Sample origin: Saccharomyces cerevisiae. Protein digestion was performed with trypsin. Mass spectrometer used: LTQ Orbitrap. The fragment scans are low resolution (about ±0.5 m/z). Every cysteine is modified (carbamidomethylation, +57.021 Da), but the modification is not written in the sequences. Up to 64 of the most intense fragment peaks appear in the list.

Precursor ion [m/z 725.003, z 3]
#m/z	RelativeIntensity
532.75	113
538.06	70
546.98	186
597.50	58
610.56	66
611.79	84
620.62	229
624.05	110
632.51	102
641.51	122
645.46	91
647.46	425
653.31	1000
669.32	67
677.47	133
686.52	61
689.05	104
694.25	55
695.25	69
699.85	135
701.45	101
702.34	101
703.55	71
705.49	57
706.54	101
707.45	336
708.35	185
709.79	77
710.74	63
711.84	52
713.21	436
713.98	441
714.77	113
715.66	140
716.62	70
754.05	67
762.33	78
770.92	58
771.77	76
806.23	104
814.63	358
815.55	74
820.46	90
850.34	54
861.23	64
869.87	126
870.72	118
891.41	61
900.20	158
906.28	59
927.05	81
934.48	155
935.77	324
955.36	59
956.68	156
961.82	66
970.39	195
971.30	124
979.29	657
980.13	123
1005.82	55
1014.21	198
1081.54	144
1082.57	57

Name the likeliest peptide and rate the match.
SESNQSNHAHFNSTTGVIDK (firm, 99%)

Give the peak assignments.
632.51 = y6; 820.46 = y8; 934.48 = y9; 1081.54 = y10; 645.46 = y12^2+; 713.98 = y13^2+; 770.92 = y14^2+; 814.63 = y15^2+; 935.77 = y17^2+; 979.29 = y18^2+; 653.31 = y18^3+; 955.36 = b9; 546.98 = b10^2+; 620.62 = b11^2+; 677.47 = b12^2+; 850.34 = b16^2+; 900.20 = b17^2+; 956.68 = b18^2+; 1014.21 = b19^2+; 1082.57 = y10 iso1

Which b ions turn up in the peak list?
b9, b10, b11, b12, b16, b17, b18 and b19.

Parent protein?
DNA mismatch repair protein PMS1 (PMS1, P14242), residues 403 to 422.